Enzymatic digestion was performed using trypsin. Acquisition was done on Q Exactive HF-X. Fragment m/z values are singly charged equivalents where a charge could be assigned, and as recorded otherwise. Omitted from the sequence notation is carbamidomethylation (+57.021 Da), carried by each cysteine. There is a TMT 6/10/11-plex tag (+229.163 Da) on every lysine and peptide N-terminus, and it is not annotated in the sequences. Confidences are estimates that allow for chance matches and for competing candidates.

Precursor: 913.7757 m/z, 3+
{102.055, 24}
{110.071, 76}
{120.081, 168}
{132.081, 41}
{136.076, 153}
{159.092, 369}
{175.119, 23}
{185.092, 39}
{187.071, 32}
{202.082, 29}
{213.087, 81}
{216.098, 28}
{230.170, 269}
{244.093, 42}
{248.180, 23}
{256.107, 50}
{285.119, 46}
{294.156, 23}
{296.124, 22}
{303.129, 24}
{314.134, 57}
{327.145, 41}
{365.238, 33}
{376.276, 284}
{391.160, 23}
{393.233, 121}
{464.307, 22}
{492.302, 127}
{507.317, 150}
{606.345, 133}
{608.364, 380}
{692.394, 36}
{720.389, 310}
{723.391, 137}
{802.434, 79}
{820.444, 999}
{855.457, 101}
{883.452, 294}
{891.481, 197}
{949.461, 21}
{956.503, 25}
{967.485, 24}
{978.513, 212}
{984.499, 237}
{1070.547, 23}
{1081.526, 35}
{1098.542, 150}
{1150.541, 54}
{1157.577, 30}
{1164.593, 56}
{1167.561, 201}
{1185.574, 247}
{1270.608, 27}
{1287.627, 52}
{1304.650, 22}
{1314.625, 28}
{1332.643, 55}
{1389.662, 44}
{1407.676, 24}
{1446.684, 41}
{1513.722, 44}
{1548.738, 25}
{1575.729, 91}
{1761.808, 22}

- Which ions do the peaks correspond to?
  376.28 (y(1) +K); 507.32 (y(2) +M); 608.36 (y(3) +T); 723.39 (y(4) +D); 820.44 (y(5) +P); 891.48 (y(6) +A); 978.51 (y(7) +S); 1164.59 (y(8) +W); 1407.68 (y(11) +GGE); 393.23 (b(1) +Y); 492.30 (b(2) +V); 606.35 (b(3) +N); 720.39 (b(4) +N); 883.45 (b(5) +Y); 984.50 (b(6) +T); 1098.54 (b(7) +N); 1185.57 (b(8) +S); 1332.64 (b(9) +F); 1389.66 (b(10) +G); 1446.68 (b(11) +G); 1575.73 (b(12) +E); 1761.81 (b(13) +W); 802.43 (y(5)-18); 1081.53 (b(7)-17); 1167.56 (b(8)-18); 1314.63 (b(9)-18); 365.24 (a(1)); 464.31 (a(2)); 692.39 (a(4)); 855.46 (a(5)); 956.50 (a(6)); 1070.55 (a(7)); 1157.58 (a(8)); 1304.65 (a(9)); 185.09 (int(PD-28)); 187.07 (int(GE)); 202.08 (int(NS)); 213.09 (int(PD)); 216.10 (int(TN)); 244.09 (int(GGE)); 285.12 (int(TNS-18)); 296.12 (int(PDT-18)); 303.13 (int(TNS)); 314.13 (int(PDT)); 391.16 (int(FGGE)); 102.06 (imm. E); 120.08 (imm. F); 136.08 (imm. Y); 159.09 (imm. W); 230.17 (intact tag)

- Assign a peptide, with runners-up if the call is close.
  - YVNNYTNSFGGEWSAPDTMK	almost certain, 99%

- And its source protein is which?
  Tripartite motif-containing protein 29 (TRIM29, Q14134), residues 450 to 469.

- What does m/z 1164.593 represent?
  The identity of the m/z 1164.593 peak is y(8): the last 8 residues (WSAPDTMK), charge 1+.

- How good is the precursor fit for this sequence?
  Calculation gives m/z 913.7757, hence an error of 0.0 ppm.

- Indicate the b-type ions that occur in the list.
  b1, b2, b3, b4, b5, b6, b7, b8, b9, b10, b11, b12 and b13.